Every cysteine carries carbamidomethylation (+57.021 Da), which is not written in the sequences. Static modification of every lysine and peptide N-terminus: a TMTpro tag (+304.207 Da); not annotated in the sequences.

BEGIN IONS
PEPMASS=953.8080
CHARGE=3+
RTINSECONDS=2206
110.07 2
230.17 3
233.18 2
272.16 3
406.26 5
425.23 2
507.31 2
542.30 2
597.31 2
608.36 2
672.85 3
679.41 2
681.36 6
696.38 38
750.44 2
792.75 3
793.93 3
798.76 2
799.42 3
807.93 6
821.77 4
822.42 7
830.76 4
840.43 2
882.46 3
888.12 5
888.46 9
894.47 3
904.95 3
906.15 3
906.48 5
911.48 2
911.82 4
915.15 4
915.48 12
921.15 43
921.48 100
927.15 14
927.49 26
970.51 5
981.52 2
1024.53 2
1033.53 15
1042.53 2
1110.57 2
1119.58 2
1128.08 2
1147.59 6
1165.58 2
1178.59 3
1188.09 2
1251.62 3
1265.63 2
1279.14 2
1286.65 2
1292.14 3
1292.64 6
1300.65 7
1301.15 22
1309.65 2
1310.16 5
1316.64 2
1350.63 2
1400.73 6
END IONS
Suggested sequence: TTTAAGSSHSRPGVPVEGS[+79.9663]PGRNPGV
ID confidence: 0.99
Precursor error: +0.9 ppm | Intensity explained: 58% | Stretches of unproven order: A4-S8, H9-R11, P12-V14, P15-E17, G18-S19, P20-G21, R22-N23, P24-V26
Peak annotations: 921.48 is prec-98^3 isotope; 921.15 is prec-98^3; 696.38 is y7; 1033.53 is b19-98^2; 822.42 is y9-98; 681.36 is b11^2; 1147.59 is y12-98; 1400.73 is y15-98; 807.93 is b14^2; 970.51 is b17^2; 406.26 is b1; 1178.59 is y25-98^2; 799.42 is b14-17^2; 272.16 is y3; 672.85 is b11-17^2; 542.30 is y5; 608.36 is b3; 507.31 is b2; 425.23 is int(PGRN); 110.07 is H immonium; 981.52 is b8; 1128.08 is y24-98^2; 1110.57 is b21-98^2

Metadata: The sample was obtained from Homo sapiens. Experimental condition: strain: HEC-50B; material: cells; time: 12 days culture; extract: phosphopeptides (Fe-NTA enrichment); mixed conditions: wild type and MAPK14 knockout, 2D monolayer and 3D spheroid; fraction: 3. Digestion of the proteins employed trypsin. Acquired on Orbitrap Exploris 480 with HCD.